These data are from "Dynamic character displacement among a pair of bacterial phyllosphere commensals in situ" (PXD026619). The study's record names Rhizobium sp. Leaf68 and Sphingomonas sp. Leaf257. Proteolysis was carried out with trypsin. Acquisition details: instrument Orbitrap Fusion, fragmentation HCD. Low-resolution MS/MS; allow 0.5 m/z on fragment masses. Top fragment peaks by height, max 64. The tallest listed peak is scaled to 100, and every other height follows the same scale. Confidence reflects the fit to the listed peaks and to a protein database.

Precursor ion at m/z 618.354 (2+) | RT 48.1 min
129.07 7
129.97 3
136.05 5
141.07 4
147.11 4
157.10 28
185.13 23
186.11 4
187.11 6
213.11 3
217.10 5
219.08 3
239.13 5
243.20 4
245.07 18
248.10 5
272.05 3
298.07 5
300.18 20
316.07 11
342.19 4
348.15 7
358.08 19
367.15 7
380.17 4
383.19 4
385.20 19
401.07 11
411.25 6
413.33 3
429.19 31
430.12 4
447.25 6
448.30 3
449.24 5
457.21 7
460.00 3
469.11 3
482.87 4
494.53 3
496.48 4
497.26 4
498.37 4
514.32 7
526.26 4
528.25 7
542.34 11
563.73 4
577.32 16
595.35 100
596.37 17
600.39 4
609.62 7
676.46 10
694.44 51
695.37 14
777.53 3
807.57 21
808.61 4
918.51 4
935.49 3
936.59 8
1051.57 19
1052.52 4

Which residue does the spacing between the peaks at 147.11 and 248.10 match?
Gap of 100.99 observed, consistent with residue mass 101.05 for threonine (T).

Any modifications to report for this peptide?
No, nothing to report.

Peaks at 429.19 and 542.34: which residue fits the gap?
Measured gap 113.15 versus residue mass 113.08: a match to leucine or isoleucine (L/I).

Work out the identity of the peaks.
147.11 is y1; 248.10 is y2; 385.20 is y3; 498.37 is y4; 595.35 is y5; 694.44 is y6; 807.57 is y7; 936.59 is y8; 1051.57 is y9; 526.26 is y9²⁺; 185.13 is b2; 300.18 is b3; 429.19 is b4; 542.34 is b5; 129.07 is y1-H2O; 367.15 is y3-H2O; 577.32 is y5-H2O; 676.46 is y6-H2O; 918.51 is y8-H2O; 411.25 is b4-H2O; 157.10 is a2; 401.07 is a4; 514.32 is a5; 430.12 is b4 13C; 596.37 is y5 13C; 695.37 is y6 13C; 808.61 is y7 13C; 1052.52 is y9 13C

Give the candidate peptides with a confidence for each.
LADEIVPIHTK (high, 99%)